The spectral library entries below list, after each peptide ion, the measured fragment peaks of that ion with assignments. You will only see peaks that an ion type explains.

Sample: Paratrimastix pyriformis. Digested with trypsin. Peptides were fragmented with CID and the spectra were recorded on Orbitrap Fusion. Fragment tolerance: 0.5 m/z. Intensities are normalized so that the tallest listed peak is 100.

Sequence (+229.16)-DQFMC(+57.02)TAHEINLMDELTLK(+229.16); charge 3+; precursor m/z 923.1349
376.34, 28.54 [y1]
473.34, 21.91 [b2]
474.32, 8.62 [b2 isotope]
489.37, 18.03 [y2]
590.39, 29.64 [y3]
591.34, 9.32 [y3 isotope]
611.05, 23.77 [b8²⁺]
620.22, 7.76 [b3]
675.49, 76.37 [b9²⁺]
703.49, 17.05 [y4]
704.63, 6.24 [y4 isotope]
731.71, 21.06 [b10²⁺]
789.26, 75.34 [b11²⁺]
843.18, 7.32 [y12²⁺]
845.75, 100.00 [b12²⁺]
910.77, 8.25 [b13²⁺]
947.56, 31.42 [y6]
948.76, 9.57 [y6 isotope]
968.84, 54.39 [b14²⁺]
1033.35, 48.00 [b15²⁺]
1078.64, 27.66 [y7]
1079.68, 14.50 [y7 isotope]
1083.53, 18.80 [b7]
1084.47, 12.48 [b7 isotope]
1089.53, 24.05 [b16²⁺]
1130.96, 9.86 [b17-H2O²⁺]
1140.45, 33.81 [b17²⁺]
1188.04, 24.58 [b18-NH3²⁺ or b18-H2O²⁺]
1191.72, 10.53 [y8]
1192.77, 9.85 [y8 isotope]
1196.99, 15.16 [b18²⁺]
1220.71, 4.99 [b8]
1305.91, 23.16 [y9]
1418.93, 10.79 [y10]
1419.85, 7.68 [y10 isotope]
ID confidence: 99%